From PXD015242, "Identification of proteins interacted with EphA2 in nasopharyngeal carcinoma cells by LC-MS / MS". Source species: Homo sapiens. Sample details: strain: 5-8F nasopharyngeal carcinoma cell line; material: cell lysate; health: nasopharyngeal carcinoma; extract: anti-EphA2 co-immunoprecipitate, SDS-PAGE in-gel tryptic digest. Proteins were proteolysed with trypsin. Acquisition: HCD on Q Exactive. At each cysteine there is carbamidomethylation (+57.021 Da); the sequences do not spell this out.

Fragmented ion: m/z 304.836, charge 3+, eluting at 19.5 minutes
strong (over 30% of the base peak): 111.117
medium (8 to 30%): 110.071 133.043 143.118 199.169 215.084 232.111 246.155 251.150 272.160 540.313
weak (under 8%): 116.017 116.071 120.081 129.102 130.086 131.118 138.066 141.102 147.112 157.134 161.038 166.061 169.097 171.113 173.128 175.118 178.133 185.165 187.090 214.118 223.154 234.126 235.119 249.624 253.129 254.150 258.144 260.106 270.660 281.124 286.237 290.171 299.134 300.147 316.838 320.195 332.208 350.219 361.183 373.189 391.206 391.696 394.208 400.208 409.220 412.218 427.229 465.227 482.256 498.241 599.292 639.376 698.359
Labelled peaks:
147.112  y1 +K
290.171  y2 +E[+14.0157]
427.229  y3 +H
214.118  y3^2
540.313  y4 +L
270.660  y4^2
639.376  y5 +V
320.195  y5^2
400.208  y6^2 +C
373.189  b3 +LCV
129.102  y1-18
130.086  y1-17
272.160  y2-18
409.220  y3-18
391.206  y6-18^2
391.696  y6-17^2
350.219  internal VLH
394.208  internal LHE[+14.0157]
110.071  H immonium
133.043  C(cam) immonium
Assignment: LCVLHE[+14.0157]K [strong]
Molecular formula: C40H69N11O11S
Calculated mass: 911.4899 Da
Matched intensity: 26%
Neutral mass: 911.486 Da